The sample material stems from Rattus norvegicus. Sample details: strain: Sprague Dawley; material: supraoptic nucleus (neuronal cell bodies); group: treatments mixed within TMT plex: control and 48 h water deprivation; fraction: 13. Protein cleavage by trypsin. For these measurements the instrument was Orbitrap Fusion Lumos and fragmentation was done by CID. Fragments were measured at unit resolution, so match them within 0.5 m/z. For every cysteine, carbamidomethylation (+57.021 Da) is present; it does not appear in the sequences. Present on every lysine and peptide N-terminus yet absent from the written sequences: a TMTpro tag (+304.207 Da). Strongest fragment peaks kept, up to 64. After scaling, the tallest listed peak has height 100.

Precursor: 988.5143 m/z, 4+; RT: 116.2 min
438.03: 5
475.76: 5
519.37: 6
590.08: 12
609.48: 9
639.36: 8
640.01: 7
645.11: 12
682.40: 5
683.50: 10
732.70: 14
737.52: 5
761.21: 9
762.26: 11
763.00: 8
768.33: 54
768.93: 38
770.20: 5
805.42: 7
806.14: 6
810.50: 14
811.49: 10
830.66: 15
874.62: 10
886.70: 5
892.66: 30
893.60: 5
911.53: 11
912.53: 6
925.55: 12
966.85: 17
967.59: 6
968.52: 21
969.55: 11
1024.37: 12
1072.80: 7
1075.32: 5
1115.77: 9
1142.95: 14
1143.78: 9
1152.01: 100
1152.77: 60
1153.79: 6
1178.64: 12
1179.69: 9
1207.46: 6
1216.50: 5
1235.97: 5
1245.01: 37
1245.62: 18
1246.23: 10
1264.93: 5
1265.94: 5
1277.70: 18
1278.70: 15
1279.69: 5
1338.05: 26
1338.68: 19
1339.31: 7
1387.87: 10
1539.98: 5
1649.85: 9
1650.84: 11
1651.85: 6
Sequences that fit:
1. VDYQTGPIVWGEPGTN[Deamidated]GQHAFYQLIHQGTK | 90%
Calculated mass: 3950.0248 Da; Mass error: +0.8 ppm; Cleavages seen: 16 of 29; Protein match: Glucose-6-phosphate isomerase (Gpi, Q6P6V0); Species: Rattus norvegicus; Order not fixed by the main ion series: V1-D2, P7-I8, P13-T15, G17-A20, F21-I25, G28-K30
Marked peaks:
1152.01 → y18²⁺
768.33 → y18³⁺
1245.01 → y20²⁺
1338.05 → y21²⁺
968.52 → b6
1277.70 → b9
966.85 → y14²⁺
1278.70 → b9 iso1
810.50 → b4
732.70 → b10²⁺
1178.64 → b8
590.08 → b8²⁺
1024.37 → y15²⁺
969.55 → b6 iso1
1650.84 → b12 iso1
911.53 → b5
874.62 → y5
811.49 → b4 iso1
609.48 → y3
1179.69 → b8 iso1
1649.85 → b12
912.53 → b5 iso1
519.37 → b2
1216.50 → y19²⁺
737.52 → y4
438.03 → y5²⁺
682.40 → b3
770.20 → y10²⁺